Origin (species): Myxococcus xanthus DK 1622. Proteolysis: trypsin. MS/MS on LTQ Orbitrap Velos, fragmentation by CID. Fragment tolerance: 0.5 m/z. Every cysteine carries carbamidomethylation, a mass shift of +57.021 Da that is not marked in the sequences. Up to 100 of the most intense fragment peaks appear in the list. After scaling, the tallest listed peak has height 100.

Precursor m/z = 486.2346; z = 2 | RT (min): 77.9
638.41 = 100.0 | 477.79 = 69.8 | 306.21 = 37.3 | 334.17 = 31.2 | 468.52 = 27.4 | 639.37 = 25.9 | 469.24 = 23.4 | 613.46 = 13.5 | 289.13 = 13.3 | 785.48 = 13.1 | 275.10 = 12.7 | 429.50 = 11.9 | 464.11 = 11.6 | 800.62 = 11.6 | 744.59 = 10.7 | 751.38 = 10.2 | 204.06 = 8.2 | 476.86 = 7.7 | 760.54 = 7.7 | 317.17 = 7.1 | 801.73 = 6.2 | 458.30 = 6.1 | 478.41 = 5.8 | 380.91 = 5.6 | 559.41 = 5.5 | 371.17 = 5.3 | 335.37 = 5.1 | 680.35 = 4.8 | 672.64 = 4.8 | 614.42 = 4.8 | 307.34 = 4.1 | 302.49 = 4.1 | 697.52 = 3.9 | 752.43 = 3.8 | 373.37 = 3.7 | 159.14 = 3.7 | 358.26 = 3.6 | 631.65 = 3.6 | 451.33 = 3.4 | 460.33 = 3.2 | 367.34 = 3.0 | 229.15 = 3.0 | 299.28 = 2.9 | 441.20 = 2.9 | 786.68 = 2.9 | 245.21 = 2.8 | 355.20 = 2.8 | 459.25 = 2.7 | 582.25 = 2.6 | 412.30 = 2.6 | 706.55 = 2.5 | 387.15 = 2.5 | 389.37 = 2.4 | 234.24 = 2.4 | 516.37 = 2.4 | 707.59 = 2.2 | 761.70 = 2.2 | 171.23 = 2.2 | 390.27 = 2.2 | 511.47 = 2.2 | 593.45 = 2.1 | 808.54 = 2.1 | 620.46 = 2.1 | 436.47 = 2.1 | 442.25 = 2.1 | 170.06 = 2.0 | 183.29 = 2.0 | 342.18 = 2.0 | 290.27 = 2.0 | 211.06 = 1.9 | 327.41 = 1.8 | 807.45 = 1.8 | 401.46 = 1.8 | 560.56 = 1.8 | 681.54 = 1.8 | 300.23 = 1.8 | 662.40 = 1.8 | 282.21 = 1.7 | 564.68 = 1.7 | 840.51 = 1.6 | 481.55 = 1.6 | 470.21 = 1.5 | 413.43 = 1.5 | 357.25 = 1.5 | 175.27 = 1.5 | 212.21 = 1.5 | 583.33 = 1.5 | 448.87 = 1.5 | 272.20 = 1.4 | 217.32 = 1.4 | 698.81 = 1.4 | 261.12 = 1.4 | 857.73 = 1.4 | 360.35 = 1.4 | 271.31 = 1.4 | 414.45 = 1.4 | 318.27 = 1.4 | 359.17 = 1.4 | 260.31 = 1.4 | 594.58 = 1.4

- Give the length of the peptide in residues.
  Residues: 8.

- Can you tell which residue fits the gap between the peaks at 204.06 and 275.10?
  The gap amounts to 71.04; the matching residue is alanine (A) at residue mass 71.04.

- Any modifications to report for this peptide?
  No, none to report.

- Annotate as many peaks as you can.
  * 204.06 = y2
* 275.10 = y3
* 306.21 = a2
* 334.17 = b2
* 582.25 = b4
* 638.41 = y6
* 639.37 = y6 isotope
* 785.48 = y7
* 786.68 = y7 isotope

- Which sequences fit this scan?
  WFFTDAGK
Posterior probability: 99%

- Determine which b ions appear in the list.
  b2 and b4.

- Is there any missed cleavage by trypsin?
  It has none.

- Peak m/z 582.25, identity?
  The peak at m/z 582.25 comes from b4, that is, the first 4 residues (WFFT), charge 1+.

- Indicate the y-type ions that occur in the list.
  y2, y3, y6 and y7.